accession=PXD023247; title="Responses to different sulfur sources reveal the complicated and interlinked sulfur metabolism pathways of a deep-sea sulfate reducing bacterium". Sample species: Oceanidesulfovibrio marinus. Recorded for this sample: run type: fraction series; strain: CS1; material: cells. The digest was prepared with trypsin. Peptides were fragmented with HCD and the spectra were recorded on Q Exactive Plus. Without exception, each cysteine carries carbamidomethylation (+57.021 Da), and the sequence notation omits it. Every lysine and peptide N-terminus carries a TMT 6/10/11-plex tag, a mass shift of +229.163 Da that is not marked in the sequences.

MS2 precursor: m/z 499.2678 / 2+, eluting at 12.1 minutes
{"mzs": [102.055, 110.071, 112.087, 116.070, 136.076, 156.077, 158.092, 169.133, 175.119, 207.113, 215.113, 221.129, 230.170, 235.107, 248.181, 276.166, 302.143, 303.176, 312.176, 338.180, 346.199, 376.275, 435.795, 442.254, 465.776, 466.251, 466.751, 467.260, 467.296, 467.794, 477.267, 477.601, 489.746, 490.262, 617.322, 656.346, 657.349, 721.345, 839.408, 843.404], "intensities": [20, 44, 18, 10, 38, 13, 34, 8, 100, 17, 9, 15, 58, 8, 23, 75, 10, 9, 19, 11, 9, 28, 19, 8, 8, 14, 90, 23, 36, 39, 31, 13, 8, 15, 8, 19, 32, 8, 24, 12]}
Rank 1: FGSGTSGR
Reliability: 60%
Alternative assignments: none in contention
Measured neutral mass: 996.521 Da
Fragment matches:
mz,ion
175.119,y1
230.170,whole tag
158.092,y1-NH3
112.087,Imm-R-NH3
490.262,prec-H2O 2+
302.143,y3-NH3
215.113,y2-NH3